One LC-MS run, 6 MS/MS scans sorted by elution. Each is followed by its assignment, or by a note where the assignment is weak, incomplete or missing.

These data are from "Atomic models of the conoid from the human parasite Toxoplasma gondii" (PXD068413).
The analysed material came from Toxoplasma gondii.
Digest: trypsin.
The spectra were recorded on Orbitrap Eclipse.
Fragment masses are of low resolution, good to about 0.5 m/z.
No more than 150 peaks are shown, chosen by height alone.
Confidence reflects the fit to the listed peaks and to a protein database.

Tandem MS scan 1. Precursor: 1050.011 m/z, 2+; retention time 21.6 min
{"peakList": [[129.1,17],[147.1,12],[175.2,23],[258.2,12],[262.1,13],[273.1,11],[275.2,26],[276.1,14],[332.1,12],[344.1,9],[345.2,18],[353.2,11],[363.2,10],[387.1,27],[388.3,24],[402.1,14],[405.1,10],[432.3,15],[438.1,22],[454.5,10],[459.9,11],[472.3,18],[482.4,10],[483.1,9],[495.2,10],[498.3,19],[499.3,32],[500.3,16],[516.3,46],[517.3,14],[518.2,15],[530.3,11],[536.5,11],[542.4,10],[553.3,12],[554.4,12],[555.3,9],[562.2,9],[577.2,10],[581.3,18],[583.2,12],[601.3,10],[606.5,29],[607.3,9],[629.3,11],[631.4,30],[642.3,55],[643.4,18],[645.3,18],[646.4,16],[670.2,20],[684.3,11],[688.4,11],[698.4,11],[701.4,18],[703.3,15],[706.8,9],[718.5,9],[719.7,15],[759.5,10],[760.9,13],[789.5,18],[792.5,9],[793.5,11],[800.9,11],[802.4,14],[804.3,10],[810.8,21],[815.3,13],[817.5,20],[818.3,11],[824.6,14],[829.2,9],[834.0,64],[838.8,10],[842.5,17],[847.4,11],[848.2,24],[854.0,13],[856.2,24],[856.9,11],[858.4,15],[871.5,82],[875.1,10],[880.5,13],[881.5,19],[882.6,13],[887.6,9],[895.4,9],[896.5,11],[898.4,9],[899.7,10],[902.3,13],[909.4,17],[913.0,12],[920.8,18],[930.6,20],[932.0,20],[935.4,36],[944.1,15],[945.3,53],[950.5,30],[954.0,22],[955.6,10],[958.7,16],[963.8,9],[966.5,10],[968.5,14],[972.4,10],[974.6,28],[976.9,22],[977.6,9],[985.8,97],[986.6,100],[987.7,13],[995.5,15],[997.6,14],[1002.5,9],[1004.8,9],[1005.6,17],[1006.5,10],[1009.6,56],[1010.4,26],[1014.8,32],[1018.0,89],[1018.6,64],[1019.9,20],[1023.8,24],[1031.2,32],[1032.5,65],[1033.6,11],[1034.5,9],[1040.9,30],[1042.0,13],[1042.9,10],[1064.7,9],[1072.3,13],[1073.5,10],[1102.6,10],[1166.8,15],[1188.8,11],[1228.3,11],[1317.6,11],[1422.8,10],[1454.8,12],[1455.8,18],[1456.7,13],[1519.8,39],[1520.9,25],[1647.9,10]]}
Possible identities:
1. M(+15.99)REIVHVQGGQC(+57.02)GN(+0.98)QIGAK (85%)
2. M(+15.99)REIVHVQGGQC(+57.02)GNQ(+0.98)IGAK (10%)
Protein match: Tubulin beta chain (P10878) | Taxon: Toxoplasma gondii | Neutral mass: 2098.007 Da | Residues whose order the peaks leave open: M1-E3, I4-V5, G9-C12, Q15-I16, G17-A18
Fragment matches for the leading candidate: 147.1 = y1, 275.2 = y3, 516.3 = y5, 517.3 = y5 iso1, 518.2 = a4, 631.4 = y6, 645.3 = b5, 688.4 = y7, 834.0 = y16(2+), 881.5 = b7, 882.6 = b7 iso1, 1009.6 = b8, 1317.6 = y13, 1454.8 = y14

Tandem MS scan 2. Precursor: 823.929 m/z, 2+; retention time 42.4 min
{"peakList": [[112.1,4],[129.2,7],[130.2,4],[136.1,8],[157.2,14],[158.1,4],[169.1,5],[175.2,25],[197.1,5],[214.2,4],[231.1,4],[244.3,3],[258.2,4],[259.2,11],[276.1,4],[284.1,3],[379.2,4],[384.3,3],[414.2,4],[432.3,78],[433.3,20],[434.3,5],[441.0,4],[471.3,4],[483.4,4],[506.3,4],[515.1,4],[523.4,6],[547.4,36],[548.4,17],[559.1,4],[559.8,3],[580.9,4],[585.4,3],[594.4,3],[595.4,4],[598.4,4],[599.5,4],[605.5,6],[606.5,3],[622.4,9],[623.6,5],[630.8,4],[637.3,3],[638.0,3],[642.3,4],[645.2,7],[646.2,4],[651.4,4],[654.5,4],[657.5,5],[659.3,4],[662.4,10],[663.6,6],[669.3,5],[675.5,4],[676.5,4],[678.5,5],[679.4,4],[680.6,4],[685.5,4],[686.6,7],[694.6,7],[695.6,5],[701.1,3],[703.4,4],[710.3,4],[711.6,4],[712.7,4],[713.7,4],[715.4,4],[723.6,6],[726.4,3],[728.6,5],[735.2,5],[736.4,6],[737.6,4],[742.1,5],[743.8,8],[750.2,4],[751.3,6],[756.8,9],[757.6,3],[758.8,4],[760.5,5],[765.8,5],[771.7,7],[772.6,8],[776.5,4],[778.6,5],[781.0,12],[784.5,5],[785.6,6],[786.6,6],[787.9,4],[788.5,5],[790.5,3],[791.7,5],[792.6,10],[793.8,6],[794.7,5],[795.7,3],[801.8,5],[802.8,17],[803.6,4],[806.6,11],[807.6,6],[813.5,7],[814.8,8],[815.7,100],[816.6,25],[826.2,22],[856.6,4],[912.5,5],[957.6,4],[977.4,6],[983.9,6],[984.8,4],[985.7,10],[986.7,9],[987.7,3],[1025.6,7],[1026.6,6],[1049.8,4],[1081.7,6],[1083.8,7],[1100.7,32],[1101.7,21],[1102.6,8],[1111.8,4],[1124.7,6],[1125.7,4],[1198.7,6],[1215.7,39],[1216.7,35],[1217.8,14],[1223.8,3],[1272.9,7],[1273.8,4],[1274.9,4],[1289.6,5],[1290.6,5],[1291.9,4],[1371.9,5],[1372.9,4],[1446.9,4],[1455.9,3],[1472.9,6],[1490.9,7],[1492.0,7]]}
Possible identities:
1. RGPLVVYAEDN(+0.98)GVTR (99%)
Protein match: Ribosomal protein RPL4 (RPL4, S8ESF3) | Taxon: Toxoplasma gondii | Neutral mass: 1645.843 Da | Residues whose order the peaks leave open: P3-L4, G12-T14
Fragment matches: 129.2 = a1, 136.1 = imm Y, 157.2 = y1-18, 175.2 = y1, 197.1 = b2-17, 214.2 = b2, 259.2 = y2-17, 432.3 = y4, 433.3 = y4 iso1, 523.4 = b5, 547.4 = y5, 548.4 = y5 iso1, 605.5 = b6-17, 622.4 = b6, 662.4 = y6, 785.6 = b7, 856.6 = b8, 985.7 = b9, 1025.6 = y9, 1100.7 = b10, 1101.7 = b10 iso1, 1198.7 = b11-17, 1215.7 = b11, 1216.7 = b11 iso1, 1223.8 = y11, 1455.9 = b14-17, 1490.9 = y14, 1492.0 = y14 iso1

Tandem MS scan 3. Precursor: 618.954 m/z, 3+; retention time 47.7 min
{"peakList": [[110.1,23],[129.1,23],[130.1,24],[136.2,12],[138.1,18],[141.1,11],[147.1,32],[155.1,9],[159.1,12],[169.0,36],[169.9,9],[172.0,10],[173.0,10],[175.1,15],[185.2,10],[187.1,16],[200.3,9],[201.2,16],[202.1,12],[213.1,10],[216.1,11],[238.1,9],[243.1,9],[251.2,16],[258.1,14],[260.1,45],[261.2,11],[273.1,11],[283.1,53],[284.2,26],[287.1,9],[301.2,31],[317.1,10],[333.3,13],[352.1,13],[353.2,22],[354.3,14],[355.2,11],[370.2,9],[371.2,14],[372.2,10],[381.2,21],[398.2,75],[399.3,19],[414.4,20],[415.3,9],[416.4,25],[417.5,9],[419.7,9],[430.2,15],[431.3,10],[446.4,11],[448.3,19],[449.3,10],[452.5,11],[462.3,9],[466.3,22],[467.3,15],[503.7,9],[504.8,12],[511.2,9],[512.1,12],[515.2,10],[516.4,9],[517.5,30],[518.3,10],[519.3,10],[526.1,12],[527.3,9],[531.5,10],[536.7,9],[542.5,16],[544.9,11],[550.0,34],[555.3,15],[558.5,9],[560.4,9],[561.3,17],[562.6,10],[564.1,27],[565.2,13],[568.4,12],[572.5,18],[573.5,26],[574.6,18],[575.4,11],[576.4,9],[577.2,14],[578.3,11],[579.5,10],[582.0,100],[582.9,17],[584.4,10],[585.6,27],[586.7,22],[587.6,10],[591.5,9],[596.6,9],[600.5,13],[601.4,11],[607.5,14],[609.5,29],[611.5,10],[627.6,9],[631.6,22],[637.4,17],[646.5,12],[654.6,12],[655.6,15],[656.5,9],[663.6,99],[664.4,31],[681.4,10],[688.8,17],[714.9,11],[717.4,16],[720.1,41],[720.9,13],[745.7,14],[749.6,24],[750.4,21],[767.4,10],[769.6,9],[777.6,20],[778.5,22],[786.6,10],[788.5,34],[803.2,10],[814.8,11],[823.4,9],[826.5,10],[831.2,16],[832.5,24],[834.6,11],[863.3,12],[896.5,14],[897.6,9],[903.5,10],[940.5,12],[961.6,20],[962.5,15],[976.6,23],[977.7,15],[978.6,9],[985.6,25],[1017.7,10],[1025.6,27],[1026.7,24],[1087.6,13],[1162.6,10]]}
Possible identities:
1. EGNDLYHEM(+15.99)MTTGVIK isolated at M+1 (70%)
2. EGNDLYHEMM(+15.99)TTGVIK isolated at M+1 (25%)
Protein match: ATP synthase subunit beta (ATPB, A0A125YYY5) | Taxon: Toxoplasma gondii | Neutral mass: 1853.840 Da (M+1 peak)
Fragment matches for the leading candidate: 110.1 = imm H, 136.2 = imm Y, 147.1 = y1, 159.1 = a2, 187.1 = b2, 260.1 = y2, 283.1 = b3-18, 301.2 = b3, 398.2 = b4-18 or y4-18, 416.4 = y4, 417.5 = y4 iso1, 517.5 = y5, 518.3 = y5 iso1, 582.0 = y10(2+), 663.6 = y11(2+), 720.1 = y12(2+) or b12(2+), 749.6 = y7, 777.6 = y13(2+), 834.6 = y14(2+), 896.5 = y8, 897.6 = y8 iso1, 1025.6 = y9, 1162.6 = y10

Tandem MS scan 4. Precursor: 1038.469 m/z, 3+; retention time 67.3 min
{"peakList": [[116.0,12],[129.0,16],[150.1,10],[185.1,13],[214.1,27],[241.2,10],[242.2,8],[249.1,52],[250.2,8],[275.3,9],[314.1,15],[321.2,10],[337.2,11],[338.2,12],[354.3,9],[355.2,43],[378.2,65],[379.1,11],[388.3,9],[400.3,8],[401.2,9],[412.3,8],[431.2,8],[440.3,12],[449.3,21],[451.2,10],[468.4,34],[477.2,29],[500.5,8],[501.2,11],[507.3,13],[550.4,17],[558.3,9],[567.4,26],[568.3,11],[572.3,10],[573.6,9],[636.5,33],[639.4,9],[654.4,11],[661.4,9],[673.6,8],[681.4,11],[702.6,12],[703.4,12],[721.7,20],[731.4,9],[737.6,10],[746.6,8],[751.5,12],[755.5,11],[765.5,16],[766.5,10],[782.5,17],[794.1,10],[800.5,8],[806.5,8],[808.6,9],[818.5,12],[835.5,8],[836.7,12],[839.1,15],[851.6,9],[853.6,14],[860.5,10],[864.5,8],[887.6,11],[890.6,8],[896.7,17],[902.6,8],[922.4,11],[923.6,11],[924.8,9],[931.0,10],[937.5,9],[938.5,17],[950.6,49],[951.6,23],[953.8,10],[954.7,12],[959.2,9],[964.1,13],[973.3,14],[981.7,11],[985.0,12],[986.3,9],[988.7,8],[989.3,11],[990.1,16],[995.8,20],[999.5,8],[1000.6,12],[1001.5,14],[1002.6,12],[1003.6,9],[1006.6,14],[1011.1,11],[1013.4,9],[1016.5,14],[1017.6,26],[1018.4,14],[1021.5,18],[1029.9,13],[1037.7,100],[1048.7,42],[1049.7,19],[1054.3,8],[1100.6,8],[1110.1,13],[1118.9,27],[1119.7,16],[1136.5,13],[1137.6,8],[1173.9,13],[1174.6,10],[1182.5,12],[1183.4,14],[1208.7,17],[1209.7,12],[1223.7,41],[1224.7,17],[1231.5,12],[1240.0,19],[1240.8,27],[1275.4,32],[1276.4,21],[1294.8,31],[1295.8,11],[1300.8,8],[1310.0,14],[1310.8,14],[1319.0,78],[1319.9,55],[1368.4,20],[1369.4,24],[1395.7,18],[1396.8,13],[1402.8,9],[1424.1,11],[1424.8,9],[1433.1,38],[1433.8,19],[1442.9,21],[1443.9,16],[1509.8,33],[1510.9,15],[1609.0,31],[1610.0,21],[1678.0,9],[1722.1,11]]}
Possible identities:
1. TM(+15.99)EVSANQEEADDFSPHC(+57.02)PSIDTFLKK isolated at M+1 (90%)
2. TM(+15.99)EVSAN(+0.98)QEEADDFSPHC(+57.02)PSIDTFLKK (5%)
Protein match: Ubiquitin-like domain-containing protein (TGME49_278780, S8ESJ2) | Taxon: Toxoplasma gondii | Neutral mass: 3112.385 Da (M+1 peak) | Residues whose order the peaks leave open: T1-M2, A6-N7, E10-D12, P16-H17, T23-F24
Fragment matches for the leading candidate: 249.1 = b2, 275.3 = y2, 378.2 = b3, 379.1 = b3 iso1, 388.3 = y3, 449.3 = a4, 477.2 = b4, 636.5 = y5, 751.5 = y6, 765.5 = y13(2+), 839.1 = y14(2+), 864.5 = y7, 896.7 = y15(2+), 951.6 = y8, 1048.7 = y9, 1049.7 = y9 iso1, 1054.3 = y18(2+), 1118.9 = y19(2+), 1182.5 = y20(2+), 1208.7 = y10, 1209.7 = y10 iso1, 1275.4 = y22(2+), 1319.0 = y23(2+), 1368.4 = y24(2+), 1433.1 = y25(2+), 1442.9 = y12, 1443.9 = y12 iso1

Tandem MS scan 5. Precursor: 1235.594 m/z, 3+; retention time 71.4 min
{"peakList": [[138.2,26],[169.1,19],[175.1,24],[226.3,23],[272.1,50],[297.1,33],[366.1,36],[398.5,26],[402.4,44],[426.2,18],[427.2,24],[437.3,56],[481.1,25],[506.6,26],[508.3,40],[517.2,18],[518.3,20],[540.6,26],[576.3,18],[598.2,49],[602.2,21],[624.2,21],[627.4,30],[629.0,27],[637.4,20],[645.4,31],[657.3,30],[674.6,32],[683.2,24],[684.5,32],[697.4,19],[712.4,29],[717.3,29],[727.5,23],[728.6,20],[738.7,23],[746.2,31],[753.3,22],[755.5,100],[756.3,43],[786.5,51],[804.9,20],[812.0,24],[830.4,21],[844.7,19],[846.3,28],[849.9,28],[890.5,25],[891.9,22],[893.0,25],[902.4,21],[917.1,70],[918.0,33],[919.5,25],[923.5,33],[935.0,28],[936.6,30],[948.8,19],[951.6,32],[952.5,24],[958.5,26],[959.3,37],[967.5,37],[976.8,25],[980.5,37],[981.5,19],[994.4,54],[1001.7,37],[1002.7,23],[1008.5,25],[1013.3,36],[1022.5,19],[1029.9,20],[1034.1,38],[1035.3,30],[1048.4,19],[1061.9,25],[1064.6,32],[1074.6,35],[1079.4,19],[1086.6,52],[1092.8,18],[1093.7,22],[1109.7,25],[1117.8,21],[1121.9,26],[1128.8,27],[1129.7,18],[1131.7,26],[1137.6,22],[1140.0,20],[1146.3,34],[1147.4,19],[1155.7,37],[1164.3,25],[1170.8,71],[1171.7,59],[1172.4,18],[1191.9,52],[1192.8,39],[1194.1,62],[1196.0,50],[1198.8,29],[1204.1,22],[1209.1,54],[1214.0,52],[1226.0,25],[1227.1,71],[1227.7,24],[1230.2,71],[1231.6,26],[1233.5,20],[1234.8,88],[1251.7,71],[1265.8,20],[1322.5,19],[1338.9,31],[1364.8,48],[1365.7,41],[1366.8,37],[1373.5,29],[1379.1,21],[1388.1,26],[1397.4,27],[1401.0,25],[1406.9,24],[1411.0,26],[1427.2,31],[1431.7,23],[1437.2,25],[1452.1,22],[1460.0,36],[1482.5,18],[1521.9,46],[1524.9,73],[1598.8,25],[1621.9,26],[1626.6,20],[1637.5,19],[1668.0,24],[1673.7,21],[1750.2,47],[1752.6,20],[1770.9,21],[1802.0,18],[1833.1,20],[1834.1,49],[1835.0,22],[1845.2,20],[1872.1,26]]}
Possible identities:
1. RGPNDSGAPVGQDLPGGPQAPGGPGGGFGAGQTFQDNLR isolated at M+1 (99%)
Protein match: histone acetyltransferase (GCN5B, S8F3V2) | Taxon: Toxoplasma gondii | Neutral mass: 3703.760 Da (M+1 peak) | Residues whose order the peaks leave open: R1-S6, Q12-D13, P15-G16, G17-A20, P21-G23, G25-F34, N37-R39
Fragment matches: 402.4 = y3, 517.2 = y4, 627.4 = b6, 645.4 = y5, 683.2 = b14(2+), 684.5 = b7, 727.5 = a8, 755.5 = b8, 756.3 = b8 iso1, 917.1 = y19(2+), 936.6 = b20(2+), 951.6 = b10, 1008.5 = b11, 1093.7 = y23(2+), 1131.7 = y10-18, 1170.8 = y25(2+), 1227.1 = y26(2+), 1251.7 = b13, 1364.8 = b14, 1365.7 = b14 iso1, 1397.4 = b32-18(2+), 1427.2 = y30(2+), 1524.9 = y15, 1621.9 = y16, 1833.1 = y19, 1872.1 = b20

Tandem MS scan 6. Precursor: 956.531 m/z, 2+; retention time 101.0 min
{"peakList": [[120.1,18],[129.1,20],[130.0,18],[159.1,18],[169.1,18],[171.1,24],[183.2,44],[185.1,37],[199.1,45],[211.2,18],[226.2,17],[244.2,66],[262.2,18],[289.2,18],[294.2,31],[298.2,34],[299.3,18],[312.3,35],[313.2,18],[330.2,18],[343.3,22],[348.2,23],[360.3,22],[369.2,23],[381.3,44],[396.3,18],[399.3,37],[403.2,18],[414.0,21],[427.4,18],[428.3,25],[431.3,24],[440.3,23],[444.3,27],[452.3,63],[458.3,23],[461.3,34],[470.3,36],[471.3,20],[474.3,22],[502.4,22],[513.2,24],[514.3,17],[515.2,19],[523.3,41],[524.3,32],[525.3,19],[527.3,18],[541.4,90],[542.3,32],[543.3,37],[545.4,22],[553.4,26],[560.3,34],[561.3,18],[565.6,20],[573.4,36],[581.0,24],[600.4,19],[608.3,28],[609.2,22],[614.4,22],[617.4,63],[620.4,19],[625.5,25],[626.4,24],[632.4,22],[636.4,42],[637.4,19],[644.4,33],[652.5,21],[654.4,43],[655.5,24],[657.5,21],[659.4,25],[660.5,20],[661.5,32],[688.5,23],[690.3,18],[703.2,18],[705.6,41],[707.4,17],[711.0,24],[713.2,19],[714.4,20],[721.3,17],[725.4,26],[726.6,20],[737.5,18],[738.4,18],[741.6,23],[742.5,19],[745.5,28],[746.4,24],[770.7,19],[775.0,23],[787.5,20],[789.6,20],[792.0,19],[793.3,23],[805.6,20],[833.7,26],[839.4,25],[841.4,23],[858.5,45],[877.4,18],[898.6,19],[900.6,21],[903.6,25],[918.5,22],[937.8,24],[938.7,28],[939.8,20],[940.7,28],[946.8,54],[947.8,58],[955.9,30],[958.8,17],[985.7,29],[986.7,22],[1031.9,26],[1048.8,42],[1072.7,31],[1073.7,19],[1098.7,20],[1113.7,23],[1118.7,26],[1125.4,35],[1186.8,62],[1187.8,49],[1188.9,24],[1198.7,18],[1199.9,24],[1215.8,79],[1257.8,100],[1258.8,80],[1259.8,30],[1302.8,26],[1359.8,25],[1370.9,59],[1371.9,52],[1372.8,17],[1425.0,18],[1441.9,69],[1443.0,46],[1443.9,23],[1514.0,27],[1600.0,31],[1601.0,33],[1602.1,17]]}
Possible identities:
1. TPISAALANDVLTAAAAAAAK isolated at M+1 (98%)
Protein match: Uncharacterized protein (TGME49_202220, S8F387) | Taxon: Toxoplasma gondii | Neutral mass: 1911.047 Da (M+1 peak) | Residues whose order the peaks leave open: T1-P2, D10-V11, A19-K21
Fragment matches: 129.1 = y1-18, 171.1 = a2, 199.1 = b2, 289.2 = y3, 294.2 = b3-18, 312.3 = b3, 343.3 = y4-17, 360.3 = y4, 381.3 = b4-18, 399.3 = b4, 431.3 = y5, 452.3 = b5-18, 470.3 = b5, 502.4 = y6, 523.3 = b6-18, 541.4 = b6, 542.3 = b6 iso1, 573.4 = y7, 636.4 = b7-18, 637.4 = b7-18 iso1, 644.4 = y8, 654.4 = b7, 655.5 = b7 iso1, 725.4 = b8, 745.5 = y9, 858.5 = y10, 940.7 = y11-17, 946.8 = prec-18(2+), 1072.7 = y12, 1073.7 = y12 iso1, 1186.8 = y13, 1187.8 = y13 iso1, 1257.8 = y14, 1258.8 = y14 iso1, 1370.9 = y15, 1371.9 = y15 iso1, 1441.9 = y16, 1443.0 = y16 iso1, 1600.0 = y18, 1601.0 = y18 iso1